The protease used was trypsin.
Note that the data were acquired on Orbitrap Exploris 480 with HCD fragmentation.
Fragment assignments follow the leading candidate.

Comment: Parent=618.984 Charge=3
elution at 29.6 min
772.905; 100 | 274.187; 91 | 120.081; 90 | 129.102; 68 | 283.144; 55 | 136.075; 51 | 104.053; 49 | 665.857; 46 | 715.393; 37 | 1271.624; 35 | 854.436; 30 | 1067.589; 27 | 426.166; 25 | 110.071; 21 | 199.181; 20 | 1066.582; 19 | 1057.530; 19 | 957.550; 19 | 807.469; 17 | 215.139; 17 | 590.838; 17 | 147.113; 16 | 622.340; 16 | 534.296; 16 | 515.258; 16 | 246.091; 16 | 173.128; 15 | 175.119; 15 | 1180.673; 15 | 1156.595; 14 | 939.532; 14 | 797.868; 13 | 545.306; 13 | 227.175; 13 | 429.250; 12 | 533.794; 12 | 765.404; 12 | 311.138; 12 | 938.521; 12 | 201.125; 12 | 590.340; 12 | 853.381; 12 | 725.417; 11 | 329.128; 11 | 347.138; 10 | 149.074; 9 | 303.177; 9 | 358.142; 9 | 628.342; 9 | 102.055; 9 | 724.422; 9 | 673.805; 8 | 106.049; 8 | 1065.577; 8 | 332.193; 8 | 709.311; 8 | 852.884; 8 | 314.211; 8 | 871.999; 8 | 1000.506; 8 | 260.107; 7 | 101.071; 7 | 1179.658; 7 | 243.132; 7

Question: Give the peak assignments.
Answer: 175.119 [y1], 274.187 [y2], 545.306 [y5], 622.340 [y12^2], 665.857 [y13^2], 715.393 [y14^2], 772.905 [y15^2], 854.436 [y16^2], 311.138 [b2], 426.166 [b3], 283.144 [a2], 120.081 [immonium F], 136.075 [immonium Y]

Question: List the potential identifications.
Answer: FYDVSSGALRVDGVDVR (0.99)

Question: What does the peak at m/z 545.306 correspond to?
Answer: The annotation at m/z 545.306 is y5, which stands for the last 5 residues (GVDVR), charge 1+.